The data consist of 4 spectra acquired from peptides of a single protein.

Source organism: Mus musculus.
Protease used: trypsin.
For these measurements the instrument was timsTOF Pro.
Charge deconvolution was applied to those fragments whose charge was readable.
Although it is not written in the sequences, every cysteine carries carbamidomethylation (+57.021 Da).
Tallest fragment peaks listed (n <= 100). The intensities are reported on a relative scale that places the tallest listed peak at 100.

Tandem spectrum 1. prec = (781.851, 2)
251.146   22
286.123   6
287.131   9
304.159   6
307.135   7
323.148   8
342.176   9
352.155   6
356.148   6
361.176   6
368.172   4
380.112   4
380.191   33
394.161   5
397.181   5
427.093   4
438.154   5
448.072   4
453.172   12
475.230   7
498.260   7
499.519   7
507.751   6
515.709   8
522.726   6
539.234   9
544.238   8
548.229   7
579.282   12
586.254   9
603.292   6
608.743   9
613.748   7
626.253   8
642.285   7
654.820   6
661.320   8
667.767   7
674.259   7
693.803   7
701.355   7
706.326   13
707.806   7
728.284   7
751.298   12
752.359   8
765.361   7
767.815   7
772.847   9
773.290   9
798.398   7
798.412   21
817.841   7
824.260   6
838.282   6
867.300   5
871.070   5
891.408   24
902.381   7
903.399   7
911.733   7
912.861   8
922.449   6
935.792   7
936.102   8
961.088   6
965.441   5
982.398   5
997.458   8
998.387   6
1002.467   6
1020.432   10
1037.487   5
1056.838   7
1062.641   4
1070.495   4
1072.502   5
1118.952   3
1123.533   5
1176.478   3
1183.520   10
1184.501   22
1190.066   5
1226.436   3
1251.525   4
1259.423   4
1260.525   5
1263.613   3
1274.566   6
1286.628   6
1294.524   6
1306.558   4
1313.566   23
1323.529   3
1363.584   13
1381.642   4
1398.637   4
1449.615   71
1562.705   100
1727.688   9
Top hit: LHEYETELEDER (very high)
Peak assignments: b2 = 251.146 | y2-NH3 = 287.131 | y2 = 304.159 | b3 = 380.191 | YET internal = 394.161 | y4 = 548.229 | y5 = 661.320 | parent-H2O++ = 772.847 | y7 = 891.408 | b7 = 902.381 | b8-H2O = 997.458 | y8 = 1020.432 | y9 = 1183.520 | y10-H2O = 1294.524 | y11 = 1449.615

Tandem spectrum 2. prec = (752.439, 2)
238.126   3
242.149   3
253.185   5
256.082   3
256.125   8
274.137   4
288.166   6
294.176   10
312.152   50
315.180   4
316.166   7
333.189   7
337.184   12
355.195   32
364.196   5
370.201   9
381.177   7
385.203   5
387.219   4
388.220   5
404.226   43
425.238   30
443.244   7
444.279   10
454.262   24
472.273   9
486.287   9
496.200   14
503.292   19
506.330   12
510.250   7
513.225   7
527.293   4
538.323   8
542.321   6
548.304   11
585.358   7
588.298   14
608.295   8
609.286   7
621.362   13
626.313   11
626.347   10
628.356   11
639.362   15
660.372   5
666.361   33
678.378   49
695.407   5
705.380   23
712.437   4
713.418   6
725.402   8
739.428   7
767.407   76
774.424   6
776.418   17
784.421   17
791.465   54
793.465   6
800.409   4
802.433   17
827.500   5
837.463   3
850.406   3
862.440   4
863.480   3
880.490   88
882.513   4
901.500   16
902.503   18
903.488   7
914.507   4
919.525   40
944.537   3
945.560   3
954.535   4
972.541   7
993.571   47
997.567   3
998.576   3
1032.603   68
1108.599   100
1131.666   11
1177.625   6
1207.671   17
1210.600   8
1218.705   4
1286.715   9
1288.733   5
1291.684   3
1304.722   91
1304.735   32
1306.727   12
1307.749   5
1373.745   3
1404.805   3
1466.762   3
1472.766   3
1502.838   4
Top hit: VVSSVLQLGN(deam)IVFK (very high)
Peak assignments: VSS internal = 274.137 | y2 = 294.176 | b4-H2O = 355.195 | SSVL internal = 387.219 | a5 = 444.279 | b5-H2O = 454.262 | b5 = 472.273 | y4 = 506.330 | b6 = 585.358 | y5 = 621.362 | y6 = 678.378 | b7-H2O = 695.407 | b7 = 713.418 | y7 = 791.465 | y8-NH3 = 902.503 | y8 = 919.525 | y9 = 1032.603 | y10 = 1131.666 | y11 = 1218.705 | y13 = 1404.805

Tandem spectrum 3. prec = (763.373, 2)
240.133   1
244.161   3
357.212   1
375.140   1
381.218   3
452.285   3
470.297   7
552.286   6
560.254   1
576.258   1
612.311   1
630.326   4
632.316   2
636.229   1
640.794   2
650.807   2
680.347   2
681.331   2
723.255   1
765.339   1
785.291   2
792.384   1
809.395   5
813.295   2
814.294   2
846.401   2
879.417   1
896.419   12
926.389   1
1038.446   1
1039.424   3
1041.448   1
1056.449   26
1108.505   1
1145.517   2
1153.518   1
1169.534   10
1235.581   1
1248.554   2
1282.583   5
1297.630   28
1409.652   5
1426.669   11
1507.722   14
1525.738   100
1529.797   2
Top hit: VEKLCSEQGNHPK (very high)
Peak assignments: y2 = 244.161 | b3 = 357.212 | y3 = 381.218 | b4-H2O = 452.285 | b4 = 470.297 | y5 = 552.286 | y10-H2O++ = 576.258 | b5-H2O = 612.311 | b5 = 630.326 | y6 = 680.347 | y7 = 809.395 | b7 = 846.401 | y8 = 896.419 | y9-H2O = 1038.446 | y9-NH3 = 1039.424 | y9 = 1056.449 | b10 = 1145.517 | y10 = 1169.534 | b11 = 1282.583 | y11 = 1297.630 | y12-NH3 = 1409.652 | y12 = 1426.669 | parent = 1525.738

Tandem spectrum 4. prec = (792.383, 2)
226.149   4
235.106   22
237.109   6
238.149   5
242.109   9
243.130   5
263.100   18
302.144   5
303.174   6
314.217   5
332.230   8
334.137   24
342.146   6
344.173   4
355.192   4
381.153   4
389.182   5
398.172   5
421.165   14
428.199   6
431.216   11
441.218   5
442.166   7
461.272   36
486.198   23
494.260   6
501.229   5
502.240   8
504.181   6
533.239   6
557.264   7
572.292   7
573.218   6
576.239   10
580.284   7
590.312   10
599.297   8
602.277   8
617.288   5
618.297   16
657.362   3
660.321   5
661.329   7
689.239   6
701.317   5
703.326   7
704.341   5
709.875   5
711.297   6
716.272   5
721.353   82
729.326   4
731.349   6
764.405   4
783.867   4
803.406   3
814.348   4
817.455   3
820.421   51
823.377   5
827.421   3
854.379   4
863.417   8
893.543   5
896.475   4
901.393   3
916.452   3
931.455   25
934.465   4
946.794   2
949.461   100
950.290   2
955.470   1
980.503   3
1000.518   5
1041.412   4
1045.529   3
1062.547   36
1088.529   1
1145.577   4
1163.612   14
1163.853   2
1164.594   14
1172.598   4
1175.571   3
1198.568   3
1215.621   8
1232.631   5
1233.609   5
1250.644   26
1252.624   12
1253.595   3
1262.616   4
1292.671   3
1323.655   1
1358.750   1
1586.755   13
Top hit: DFASTIEVMEEGKK (very high)
Peak assignments: a2 = 235.106 | b2 = 263.100 | y3-H2O = 314.217 | y3 = 332.230 | b3 = 334.137 | b4 = 421.165 | y4 = 461.272 | y5 = 590.312 | b6-H2O = 617.288 | y12++ = 661.329 | y6-NH3 = 704.341 | y6 = 721.353 | parent-NH3++ = 783.867 | y7-NH3 = 803.406 | y7 = 820.421 | b8 = 863.417 | y8-H2O = 931.455 | y8 = 949.461 | y9-NH3 = 1045.529 | y9 = 1062.547 | y10-H2O = 1145.577 | y10 = 1163.612 | y11-H2O = 1232.631 | y11-NH3 = 1233.609 | y11 = 1250.644

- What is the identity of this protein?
  Myosin-11 (Myh11, O08638).